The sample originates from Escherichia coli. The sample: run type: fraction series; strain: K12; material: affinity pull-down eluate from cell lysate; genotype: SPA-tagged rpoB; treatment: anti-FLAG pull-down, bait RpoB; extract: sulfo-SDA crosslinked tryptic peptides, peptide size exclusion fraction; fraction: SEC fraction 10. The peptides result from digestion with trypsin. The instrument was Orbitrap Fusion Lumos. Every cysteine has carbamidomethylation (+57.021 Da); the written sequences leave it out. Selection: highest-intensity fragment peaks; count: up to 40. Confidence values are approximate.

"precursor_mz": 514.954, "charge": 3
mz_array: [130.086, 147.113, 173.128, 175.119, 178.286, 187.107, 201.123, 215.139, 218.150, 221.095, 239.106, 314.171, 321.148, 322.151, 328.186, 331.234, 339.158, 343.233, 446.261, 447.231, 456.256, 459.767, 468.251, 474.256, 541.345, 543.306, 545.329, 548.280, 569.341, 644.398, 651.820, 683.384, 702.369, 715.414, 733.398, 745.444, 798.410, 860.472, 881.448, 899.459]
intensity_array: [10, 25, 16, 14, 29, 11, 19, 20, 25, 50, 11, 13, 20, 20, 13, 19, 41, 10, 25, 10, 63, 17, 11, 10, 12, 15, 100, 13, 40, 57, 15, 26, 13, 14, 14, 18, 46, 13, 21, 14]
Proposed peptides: {"VRAELNDTVVDIAK": "99%"}
Mods: none
Molecular formula: C66H115N19O23
Monoisotopic mass: 1541.8413 Da
Organism: Escherichia coli
Precursor neutral mass: 1541.840 Da
Order taken from the database: V1-E4
Marked peaks: 545.329 is y5, 456.256 is b4, 644.398 is y6, 798.410 is b7, 569.341 is b5, 683.384 is b6, 147.113 is y1, 218.150 is y2, 446.261 is y4, 881.448 is b8-H2O, 331.234 is y3, 201.123 is y2-NH3, 745.444 is y7, 899.459 is b8, 860.472 is y8, 314.171 is int. AEL, 328.186 is int. VDI, 541.345 is a5, 130.086 is y1-NH3